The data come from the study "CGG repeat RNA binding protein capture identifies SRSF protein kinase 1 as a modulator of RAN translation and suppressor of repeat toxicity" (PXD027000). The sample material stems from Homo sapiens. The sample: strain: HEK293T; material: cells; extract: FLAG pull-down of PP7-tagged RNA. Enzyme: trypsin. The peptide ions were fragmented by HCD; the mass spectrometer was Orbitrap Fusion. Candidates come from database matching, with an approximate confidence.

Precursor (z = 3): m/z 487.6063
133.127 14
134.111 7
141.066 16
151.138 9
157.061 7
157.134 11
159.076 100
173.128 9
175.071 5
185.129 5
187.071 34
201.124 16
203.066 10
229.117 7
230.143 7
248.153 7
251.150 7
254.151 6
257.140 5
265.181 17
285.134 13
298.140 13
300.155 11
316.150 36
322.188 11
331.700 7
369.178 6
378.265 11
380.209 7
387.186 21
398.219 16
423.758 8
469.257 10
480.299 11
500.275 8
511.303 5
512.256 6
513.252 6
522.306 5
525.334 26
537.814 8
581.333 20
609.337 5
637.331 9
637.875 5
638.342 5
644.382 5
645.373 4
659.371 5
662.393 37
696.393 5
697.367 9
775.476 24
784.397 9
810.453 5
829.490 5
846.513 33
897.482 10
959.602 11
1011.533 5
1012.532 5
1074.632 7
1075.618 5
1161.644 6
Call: DALSDLALHFLNK(+4.03) (near certain)
Molecular formula: C66H101[2H]4N17O20 | Theoretical neutral mass: 1459.7973 Da | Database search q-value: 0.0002 | Protein match: T-complex protein 1 subunit delta (CCT4, P50991) | Precursor neutral mass: 1459.797 Da
Identified fragments:
  133.127 y1-H2O
  134.111 y1-NH3
  151.138 y1
  157.134 int(AL-CO)
  159.076 a2
  173.128 int(LS-CO)
  175.071 int(SD-CO)
  185.129 int(AL)
  187.071 b2
  201.124 int(LS)
  203.066 int(SD)
  229.117 int(DL)
  248.153 y2-NH3
  251.150 int(LH)
  257.140 int(HF-CO)
  265.181 y2
  285.134 int(HF)
  298.140 int(LSD-H2O)
  300.155 b3
  316.150 int(LSD)
  322.188 int(ALH)
  331.700 y5++
  369.178 b4-H2O
  378.265 y3
  387.186 b4
  398.219 int(LHF)
  423.758 y7++
  469.257 int(ALHF)
  480.299 y8++
  511.303 int(LHFL)
  525.334 y4
  537.814 y9++
  581.333 y10++
  637.875 y11++
  662.393 y5
  775.476 y6
  829.490 y7-NH3
  846.513 y7
  959.602 y8
  1074.632 y9